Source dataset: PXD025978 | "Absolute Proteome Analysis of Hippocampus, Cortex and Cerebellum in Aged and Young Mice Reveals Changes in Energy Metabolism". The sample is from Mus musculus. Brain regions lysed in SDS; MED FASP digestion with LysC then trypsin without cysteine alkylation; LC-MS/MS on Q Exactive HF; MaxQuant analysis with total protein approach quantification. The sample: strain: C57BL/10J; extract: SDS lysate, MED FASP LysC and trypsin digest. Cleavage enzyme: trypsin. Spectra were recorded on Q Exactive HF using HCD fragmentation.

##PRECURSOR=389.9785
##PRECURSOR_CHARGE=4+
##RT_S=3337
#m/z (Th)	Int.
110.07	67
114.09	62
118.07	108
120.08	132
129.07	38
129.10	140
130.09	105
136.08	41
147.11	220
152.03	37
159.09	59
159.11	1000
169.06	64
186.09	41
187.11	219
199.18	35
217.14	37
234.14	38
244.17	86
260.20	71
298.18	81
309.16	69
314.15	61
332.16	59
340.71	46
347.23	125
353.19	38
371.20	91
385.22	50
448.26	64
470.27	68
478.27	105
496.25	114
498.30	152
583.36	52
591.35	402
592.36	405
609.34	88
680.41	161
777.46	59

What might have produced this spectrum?
GQDIRIPPPLVHSK, confident, 99%

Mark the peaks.
Imm-H (110.07); y1-H2O (129.10); y1-NH3 (130.09); y1 (147.11); b2-NH3 (169.06); b2 (186.09); y2 (234.14); y6^2 (340.71); y3-H2O (353.19); y3 (371.20); internal DIR (385.22); y4 (470.27); internal DIRI (498.30); y5 (583.36); y6 (680.41); y7 (777.46)